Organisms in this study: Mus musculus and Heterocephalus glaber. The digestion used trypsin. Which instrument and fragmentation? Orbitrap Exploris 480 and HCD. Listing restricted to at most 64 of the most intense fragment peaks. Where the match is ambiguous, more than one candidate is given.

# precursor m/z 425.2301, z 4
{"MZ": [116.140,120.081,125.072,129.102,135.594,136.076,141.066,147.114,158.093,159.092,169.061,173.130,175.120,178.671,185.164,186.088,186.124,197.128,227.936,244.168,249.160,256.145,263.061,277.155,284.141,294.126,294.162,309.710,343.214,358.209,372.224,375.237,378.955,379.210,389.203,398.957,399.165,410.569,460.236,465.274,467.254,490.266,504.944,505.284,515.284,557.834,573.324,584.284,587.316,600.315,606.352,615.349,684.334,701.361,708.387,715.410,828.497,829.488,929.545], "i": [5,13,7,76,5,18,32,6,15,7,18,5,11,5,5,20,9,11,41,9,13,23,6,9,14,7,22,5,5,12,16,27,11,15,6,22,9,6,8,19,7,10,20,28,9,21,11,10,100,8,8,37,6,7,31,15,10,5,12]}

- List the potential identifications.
  * ANPWDGKTLKPDSLR (confidence 99%)

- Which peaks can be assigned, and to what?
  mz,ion
175.120,y1 +R
375.237,y3 +SL
490.266,y4 +D
587.316,y5 +P
294.162,y5++
715.410,y6 +K
358.209,y6++
828.497,y7 +L
929.545,y8 +T
465.274,y8++
557.834,y10++ +GK
372.224,y10+++
615.349,y11++ +D
410.569,y11+++
708.387,y12++ +W
504.944,y13+++ +P
186.088,b2 +AN
169.061,b2-NH3
158.093,a2
186.124,int GK
256.145,int PW-CO
284.141,int PW
399.165,int PWD
584.284,int PWDGK
159.092,W immonium

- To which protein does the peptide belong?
  Aflatoxin B1 aldehyde reductase member 2 (GW7_09679, G5BZL6, Heterocephalus glaber), residues 114 to 128; the same sequence is also encoded elsewhere (other genes: 1).